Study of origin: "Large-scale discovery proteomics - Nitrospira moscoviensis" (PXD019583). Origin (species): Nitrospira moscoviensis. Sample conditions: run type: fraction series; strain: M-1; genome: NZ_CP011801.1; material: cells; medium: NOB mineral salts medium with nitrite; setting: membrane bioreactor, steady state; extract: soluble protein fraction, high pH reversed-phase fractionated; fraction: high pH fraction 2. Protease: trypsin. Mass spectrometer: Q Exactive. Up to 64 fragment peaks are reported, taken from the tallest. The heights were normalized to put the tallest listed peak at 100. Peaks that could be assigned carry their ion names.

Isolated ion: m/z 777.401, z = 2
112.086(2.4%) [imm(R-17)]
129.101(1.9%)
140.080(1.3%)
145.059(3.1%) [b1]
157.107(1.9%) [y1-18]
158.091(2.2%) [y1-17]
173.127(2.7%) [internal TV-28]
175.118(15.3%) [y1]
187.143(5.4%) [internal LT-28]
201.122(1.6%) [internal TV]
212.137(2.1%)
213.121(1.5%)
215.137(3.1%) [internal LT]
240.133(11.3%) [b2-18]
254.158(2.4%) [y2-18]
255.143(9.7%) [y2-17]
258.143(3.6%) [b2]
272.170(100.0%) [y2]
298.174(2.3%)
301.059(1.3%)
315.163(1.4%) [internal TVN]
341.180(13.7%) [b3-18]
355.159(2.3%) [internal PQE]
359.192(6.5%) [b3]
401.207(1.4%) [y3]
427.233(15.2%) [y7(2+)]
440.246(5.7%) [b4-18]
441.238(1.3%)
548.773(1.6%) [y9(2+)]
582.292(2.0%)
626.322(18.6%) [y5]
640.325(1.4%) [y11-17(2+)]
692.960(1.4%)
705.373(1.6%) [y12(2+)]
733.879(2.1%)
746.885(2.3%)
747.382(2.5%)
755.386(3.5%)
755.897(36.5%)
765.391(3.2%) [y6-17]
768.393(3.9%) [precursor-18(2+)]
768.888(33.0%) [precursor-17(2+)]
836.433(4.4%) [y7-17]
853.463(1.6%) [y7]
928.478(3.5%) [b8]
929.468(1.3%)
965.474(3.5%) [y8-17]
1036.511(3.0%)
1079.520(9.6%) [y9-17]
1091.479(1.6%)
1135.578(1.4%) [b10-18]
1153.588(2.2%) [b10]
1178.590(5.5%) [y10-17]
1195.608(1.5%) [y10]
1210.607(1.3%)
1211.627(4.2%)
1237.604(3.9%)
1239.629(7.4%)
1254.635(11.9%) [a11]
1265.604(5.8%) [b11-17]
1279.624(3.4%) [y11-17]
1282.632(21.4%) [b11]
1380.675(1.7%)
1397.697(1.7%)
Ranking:
#1 (carb)-TLTVNEARPQEPR, probability 0.90
Modified residues: carbamylation on the N-terminus
Elemental formula: C64H108N22O23
Calculated monoisotopic mass: 1552.7958 Da
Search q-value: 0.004
Order taken from the database: N5-E6, A7-R8, P9-Q10